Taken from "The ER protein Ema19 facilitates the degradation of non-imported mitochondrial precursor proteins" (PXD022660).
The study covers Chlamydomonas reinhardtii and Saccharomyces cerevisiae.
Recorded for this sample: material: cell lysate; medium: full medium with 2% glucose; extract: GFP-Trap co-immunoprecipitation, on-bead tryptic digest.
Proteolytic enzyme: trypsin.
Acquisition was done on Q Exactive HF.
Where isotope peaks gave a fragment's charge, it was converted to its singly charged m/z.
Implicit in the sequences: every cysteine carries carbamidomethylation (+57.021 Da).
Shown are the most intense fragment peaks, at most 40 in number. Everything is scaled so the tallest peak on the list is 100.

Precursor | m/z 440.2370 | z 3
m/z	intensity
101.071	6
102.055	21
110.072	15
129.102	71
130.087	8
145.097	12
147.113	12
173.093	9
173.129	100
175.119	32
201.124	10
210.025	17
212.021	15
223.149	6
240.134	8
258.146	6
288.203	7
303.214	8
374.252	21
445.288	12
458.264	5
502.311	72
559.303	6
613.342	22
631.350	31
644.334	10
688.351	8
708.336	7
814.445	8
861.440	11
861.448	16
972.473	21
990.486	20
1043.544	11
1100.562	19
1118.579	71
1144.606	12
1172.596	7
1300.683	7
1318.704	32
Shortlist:
  SIKETEEGAAKR [99%]
Modified residues: none; Theoretical neutral mass: 1317.6888 Da; Precursor error: +0.2 ppm; Explained intensity: 68%; Backbone bonds with an ion: 10 of 11; Source protein: Ribosome biogenesis protein ENP2 (ENP2, P48234); Protein positions: 508-519; Precursor neutral mass: 1317.689 Da; Order taken from the database: S1-I2
Peak identities:
101.071	6	n/a
102.055	21	imm E
110.072	15	n/a
129.102	71	n/a
130.087	8	n/a
145.097	12	n/a
147.113	12	n/a
173.093	9	n/a
173.129	100	a2
175.119	32	y1
201.124	10	b2
210.025	17	n/a
212.021	15	n/a
223.149	6	y4²⁺
240.134	8	KE-H2O internal
258.146	6	KE internal
288.203	7	n/a
303.214	8	y2
374.252	21	y3
445.288	12	y4
458.264	5	b4
502.311	72	y5
559.303	6	b5
613.342	22	y6-H2O
631.350	31	y6
644.334	10	n/a
688.351	8	b6
708.336	7	n/a
814.445	8	n/a
861.440	11	y8
861.448	16	n/a
972.473	21	y9-H2O
990.486	20	y9
1043.544	11	n/a
1100.562	19	y10-H2O
1118.579	71	y10
1144.606	12	n/a
1172.596	7	n/a
1300.683	7	n/a
1318.704	32	parent